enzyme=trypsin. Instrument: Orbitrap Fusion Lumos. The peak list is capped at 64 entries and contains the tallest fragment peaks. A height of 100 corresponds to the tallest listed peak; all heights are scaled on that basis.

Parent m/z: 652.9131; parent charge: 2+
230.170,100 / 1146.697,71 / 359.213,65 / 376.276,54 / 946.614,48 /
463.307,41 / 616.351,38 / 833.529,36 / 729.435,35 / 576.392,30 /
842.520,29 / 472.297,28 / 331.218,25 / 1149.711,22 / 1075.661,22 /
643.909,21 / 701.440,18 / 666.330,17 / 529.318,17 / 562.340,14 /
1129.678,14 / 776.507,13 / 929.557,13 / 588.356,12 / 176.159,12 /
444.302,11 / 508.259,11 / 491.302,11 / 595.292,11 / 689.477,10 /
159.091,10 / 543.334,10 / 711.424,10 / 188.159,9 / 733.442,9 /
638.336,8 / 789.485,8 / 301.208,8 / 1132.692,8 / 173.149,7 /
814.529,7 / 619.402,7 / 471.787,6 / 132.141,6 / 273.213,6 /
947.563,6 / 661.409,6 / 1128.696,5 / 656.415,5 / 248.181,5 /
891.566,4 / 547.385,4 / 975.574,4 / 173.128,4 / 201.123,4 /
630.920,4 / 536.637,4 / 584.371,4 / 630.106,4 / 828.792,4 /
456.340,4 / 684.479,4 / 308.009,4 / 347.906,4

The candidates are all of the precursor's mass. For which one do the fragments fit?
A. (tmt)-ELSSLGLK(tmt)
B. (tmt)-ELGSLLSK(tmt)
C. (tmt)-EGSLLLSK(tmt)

B, which is (tmt)-ELGSLLSK(tmt).

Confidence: 0.99
Ions assigned:
mz,ion
376.276,y1
463.307,y2
576.392,y3
689.477,y4
776.507,y5
833.529,y6
946.614,y7
359.213,b1
472.297,b2
529.318,b3
616.351,b4
729.435,b5
842.520,b6
929.557,b7
711.424,b5-H2O
331.218,a1
444.302,a2
588.356,a4
701.440,a5
814.529,a6
643.909,parent-H2O²⁺
173.128,int(SL-CO)
201.123,int(SL)
230.170,tag ion